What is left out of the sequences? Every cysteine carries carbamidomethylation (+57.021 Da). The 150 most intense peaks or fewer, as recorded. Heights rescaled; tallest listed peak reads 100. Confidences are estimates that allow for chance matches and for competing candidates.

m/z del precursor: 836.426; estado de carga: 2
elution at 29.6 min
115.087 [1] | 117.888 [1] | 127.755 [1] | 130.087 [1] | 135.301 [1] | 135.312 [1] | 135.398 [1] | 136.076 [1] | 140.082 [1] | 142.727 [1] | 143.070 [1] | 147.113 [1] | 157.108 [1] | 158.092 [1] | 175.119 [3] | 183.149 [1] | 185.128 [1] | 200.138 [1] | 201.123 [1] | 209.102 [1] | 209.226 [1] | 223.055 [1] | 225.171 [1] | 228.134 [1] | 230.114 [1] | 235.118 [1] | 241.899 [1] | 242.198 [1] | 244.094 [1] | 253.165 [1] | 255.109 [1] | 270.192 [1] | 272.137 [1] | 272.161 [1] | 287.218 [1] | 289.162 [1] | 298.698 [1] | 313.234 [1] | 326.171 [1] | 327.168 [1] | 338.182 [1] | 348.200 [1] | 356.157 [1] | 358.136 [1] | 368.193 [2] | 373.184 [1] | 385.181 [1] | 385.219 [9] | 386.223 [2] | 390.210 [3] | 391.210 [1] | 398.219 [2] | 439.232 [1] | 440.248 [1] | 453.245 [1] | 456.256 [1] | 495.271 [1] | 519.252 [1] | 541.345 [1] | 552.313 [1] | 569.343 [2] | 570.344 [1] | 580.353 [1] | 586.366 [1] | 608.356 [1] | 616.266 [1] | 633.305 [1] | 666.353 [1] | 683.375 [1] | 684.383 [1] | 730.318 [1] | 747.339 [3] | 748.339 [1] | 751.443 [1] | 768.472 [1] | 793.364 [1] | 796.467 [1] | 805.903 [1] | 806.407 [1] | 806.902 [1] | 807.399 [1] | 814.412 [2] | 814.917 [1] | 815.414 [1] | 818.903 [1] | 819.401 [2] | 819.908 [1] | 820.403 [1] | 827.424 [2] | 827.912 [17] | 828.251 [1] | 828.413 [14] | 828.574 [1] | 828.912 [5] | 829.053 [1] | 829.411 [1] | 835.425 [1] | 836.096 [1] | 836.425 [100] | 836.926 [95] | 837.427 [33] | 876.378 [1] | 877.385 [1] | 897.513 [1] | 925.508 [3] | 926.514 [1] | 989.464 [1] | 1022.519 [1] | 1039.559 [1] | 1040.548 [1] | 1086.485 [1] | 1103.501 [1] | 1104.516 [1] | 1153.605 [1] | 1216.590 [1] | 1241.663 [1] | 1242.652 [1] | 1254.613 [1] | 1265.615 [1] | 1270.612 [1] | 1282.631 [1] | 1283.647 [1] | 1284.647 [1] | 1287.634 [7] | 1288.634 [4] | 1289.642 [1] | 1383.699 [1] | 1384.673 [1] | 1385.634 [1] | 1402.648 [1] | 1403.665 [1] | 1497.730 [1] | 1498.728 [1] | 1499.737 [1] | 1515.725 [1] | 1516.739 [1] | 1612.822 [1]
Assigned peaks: 175.119 [y1 +R]; 289.162 [y2 +N]; 390.210 [y3 +T]; 519.252 [y4 +E]; 747.339 [y6 +NN]; 876.378 [y7 +E]; 989.464 [y8 +L]; 1103.501 [y9 +N]; 1216.590 [y10 +I]; 1287.634 [y11 +A]; 1402.648 [y12 +D]; 1515.725 [y13 +L]; 270.192 [b2 +RL]; 385.219 [b3 +D]; 456.256 [b4 +A]; 569.343 [b5 +I]; 683.375 [b6 +N]; 796.467 [b7 +L]; 925.508 [b8 +E]; 1039.559 [b9 +N]; 1153.605 [b10 +N]; 1282.631 [b11 +E]; 1383.699 [b12 +T]; 1497.730 [b13 +N]; 157.108 [y1-H2O]; 158.092 [y1-NH3]; 272.137 [y2-NH3]; 373.184 [y3-NH3]; 616.266 [y5-NH3]; 730.318 [y6-NH3]; 1086.485 [y9-NH3]; 1270.612 [y11-NH3]; 1385.634 [y12-NH3]; 1498.728 [y13-NH3]; 253.165 [b2-NH3]; 368.193 [b3-NH3]; 439.232 [b4-NH3]; 552.313 [b5-NH3]; 666.353 [b6-NH3]; 1022.519 [b9-NH3]; 1265.615 [b11-NH3]; 242.198 [a2]; 541.345 [a5]; 768.472 [a7]; 897.513 [a8]; 827.424 [precursor-H2O^2]; 827.912 [precursor-NH3^2]; 836.425 [precursor^2]; 185.128 [int AI]; 200.138 [int IN-CO]; 228.134 [int IN]; 244.094 [int EN]; 358.136 [int ENN]; 386.223 [b3 13C]; 391.210 [y3 13C]; 570.344 [b5 13C]; 684.383 [b6 13C]; 748.339 [y6 13C]; 828.413 [precursor-NH3^2 13C]; 828.912 [precursor-NH3^2 13C2]; 829.411 [precursor-NH3^2 13C3]; 836.926 [precursor^2 13C]; 837.427 [precursor^2 13C2]; 877.385 [y7 13C]; 926.514 [b8 13C]; 1288.634 [y11 13C]; 1289.642 [y11 13C2]; 1499.737 [y13-NH3 13C]; 1516.739 [y13 13C]
Best hit: RLDAINLENNETNR
P(correct): 99%
Modified residues: none
Theoretical neutral mass: 1670.8336 Da
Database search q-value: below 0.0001
Precursor neutral mass: 1670.837 Da

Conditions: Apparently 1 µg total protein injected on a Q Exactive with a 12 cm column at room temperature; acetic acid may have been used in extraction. Proteolysis: trypsin. Fragment ions were generated by HCD.